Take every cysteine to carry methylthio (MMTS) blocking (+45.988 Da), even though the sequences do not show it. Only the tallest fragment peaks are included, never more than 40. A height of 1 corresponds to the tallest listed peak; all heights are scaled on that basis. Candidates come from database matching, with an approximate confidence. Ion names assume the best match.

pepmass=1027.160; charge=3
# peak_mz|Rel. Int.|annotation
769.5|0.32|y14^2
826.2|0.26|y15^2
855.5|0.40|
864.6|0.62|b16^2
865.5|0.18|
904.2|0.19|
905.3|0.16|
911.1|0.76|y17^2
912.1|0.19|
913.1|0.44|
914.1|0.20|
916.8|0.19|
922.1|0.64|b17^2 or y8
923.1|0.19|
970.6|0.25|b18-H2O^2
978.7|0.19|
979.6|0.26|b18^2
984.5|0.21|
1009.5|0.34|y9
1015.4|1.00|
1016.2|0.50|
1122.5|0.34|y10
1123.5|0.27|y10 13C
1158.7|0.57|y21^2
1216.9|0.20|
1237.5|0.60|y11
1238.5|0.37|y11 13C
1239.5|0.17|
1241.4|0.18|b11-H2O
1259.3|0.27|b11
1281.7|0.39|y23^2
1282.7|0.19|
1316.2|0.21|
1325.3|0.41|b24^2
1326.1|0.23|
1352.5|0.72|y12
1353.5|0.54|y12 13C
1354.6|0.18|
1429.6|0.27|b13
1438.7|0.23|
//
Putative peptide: EGFALMDHDKDGIIGKN[+0.9840]DLSQTFDQVGK
Conf.: good, 85%
Lower-ranked matches: EGFALMDHDKDGIIGKNDLSQ[+0.9840]TFDQVGK [speculative, 5%]
Modified residues: deamidation on N17; Calculated mass: 3078.4604 Da; Bond coverage: 10 of 27; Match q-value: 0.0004; Protein match: EF-hand domain-containing protein (BEMITA_LOCUS13021, A0A9P0FA61); Protein positions: 69-96; Taxon: Bemisia tabaci; Neutral mass: 3078.458 Da; Residues the ladder does not order: E1-L5, M6-D7, H8-D11, G12-I13, G15-K16, S20-D24, Q25-K28

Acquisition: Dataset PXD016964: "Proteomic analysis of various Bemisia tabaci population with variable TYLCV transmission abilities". Organism: Bemisia tabaci. Sample details: material: whole adult insects; medium: cotton seedlings. Proteolysis: trypsin. These spectra were measured on LTQ Orbitrap Velos. Fragment m/z values are accurate only to about 0.5.